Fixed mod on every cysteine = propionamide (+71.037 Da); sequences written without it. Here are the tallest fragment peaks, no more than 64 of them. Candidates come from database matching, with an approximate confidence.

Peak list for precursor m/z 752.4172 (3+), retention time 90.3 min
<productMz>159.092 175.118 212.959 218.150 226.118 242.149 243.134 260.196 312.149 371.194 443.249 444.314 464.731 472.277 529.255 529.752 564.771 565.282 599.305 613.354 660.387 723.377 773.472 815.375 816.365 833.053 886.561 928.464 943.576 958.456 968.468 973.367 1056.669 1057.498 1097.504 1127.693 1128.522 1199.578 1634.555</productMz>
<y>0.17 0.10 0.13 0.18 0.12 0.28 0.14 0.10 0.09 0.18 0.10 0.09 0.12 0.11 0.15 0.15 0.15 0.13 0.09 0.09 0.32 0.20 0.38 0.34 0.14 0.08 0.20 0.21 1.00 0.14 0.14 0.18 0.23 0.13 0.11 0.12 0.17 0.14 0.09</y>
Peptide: LQELDSELEAALGLLDTILAK
Match probability: 99%
Next best: none
Modified residues: none | Error: -0.5 ppm | Explained intensity: 61% | Bond coverage: 14 of 20 | From protein: Stalled ribosome sensor GCN1 (GCN1, A0A3Q1N191)
What each peak is: 218.150 -> y2+, 242.149 -> b2+, 243.134 -> int EL, 371.194 -> b3+, 443.249 -> int LLDT, 444.314 -> y4+, 599.305 -> b5+, 660.387 -> y6+, 773.472 -> y7+, 815.375 -> b7+, 886.561 -> y8+, 928.464 -> b8+, 943.576 -> y9+, 1056.669 -> y10+, 1057.498 -> b9+, 1127.693 -> y11+, 1128.522 -> b10+, 1199.578 -> b11+

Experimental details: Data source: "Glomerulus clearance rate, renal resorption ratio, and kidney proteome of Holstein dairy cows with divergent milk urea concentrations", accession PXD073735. Origin (species): Bos taurus. Recorded for this sample: strain: German Holstein; material: kidney cortex and medulla; medium: total mixed ration, 15% crude protein. Proteolysis was carried out with trypsin. Instrument used: Q Exactive HF.